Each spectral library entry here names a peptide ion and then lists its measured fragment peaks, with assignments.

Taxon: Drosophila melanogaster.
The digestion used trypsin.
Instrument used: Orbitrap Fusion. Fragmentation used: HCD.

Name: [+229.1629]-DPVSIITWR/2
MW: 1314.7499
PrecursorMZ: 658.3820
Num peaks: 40
158.092 5 y1-NH3
159.091 11 imm(W)
169.133 5
175.119 26 y1
230.170 49 intact tag
248.180 7
273.212 30
284.160 5 int(PVS)
288.133 5 int(TW)
301.206 41
344.171 9 y2-NH3
345.196 60 b1
361.197 4 y2
376.275 11
386.295 11
397.243 6 int(PVSI)
414.290 74
445.218 6 y3-NH3
499.379 10
527.374 48
541.317 7 b3
545.384 12
610.338 10 b4-H2O
628.349 21 b4
636.367 5
649.376 6 parent-H2O^2
713.438 6 a5
723.421 7 b5-H2O
741.433 24 b5
775.445 10 y6
854.517 14 b6
927.535 4
937.553 6 b7-H2O
953.555 5 y8-H2O
955.565 9 b7
971.565 100 y8
1086.591 6
1157.628 9
1158.628 16
1160.635 11
Match confidence: confident

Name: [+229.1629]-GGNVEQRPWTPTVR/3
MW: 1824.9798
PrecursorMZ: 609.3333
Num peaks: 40
158.093 13 y1-NH3
175.119 83 y1
230.171 41 intact tag
256.145 9 int(PW-CO)
257.161 10 y2-NH3
268.141 15
284.140 10 int(PW)
345.198 13
376.276 9
455.262 19 y4-NH3
458.257 59 b3
471.771 14
472.289 33 y4
485.768 34 b7^2
529.331 29 a4
557.326 54 b4
570.819 58 y9^2
573.337 20 y5
594.660 26
613.335 11
627.335 12 b9^2
655.844 10
658.374 19 a5
663.862 20
668.854 12 b10-H2O^2
677.859 31 b10^2
686.369 73 b5
754.896 15
759.418 15 y6
762.912 20
767.904 13 b12-H2O^2
776.910 29 b12^2
812.447 27
814.429 18 b6
831.456 17
834.438 19
834.938 46
835.941 49
856.471 100 y7
953.503 13 b7-NH3
Match confidence: confident

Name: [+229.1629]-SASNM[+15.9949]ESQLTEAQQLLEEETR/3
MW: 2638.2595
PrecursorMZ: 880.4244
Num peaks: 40
175.119 17 y1
197.128 8
216.098 19 int(SQ)
230.170 8 intact tag
231.097 13 int(TE)
276.166 37 y2
325.186 8
360.680 8
388.239 11 b2
405.208 18 y3
425.202 19
468.716 9
475.271 13 b3
534.251 33 y4
589.290 8
589.313 100 b4
615.329 10
645.283 7 y5-H2O
663.294 39 y5
692.359 14
720.354 70
776.378 50 y6
821.402 13
849.396 82
889.462 43 y7
918.418 16
936.428 34
953.457 10
1000.493 13 y8-NH3
1017.520 31 y8
1036.492 12
1046.476 14
1064.486 54
1128.553 13 y9-NH3
1145.578 30 y9
1177.570 15
1216.615 39 y10
1345.657 24 y11
1446.705 33 y12
1559.788 8 y13
Match confidence: confident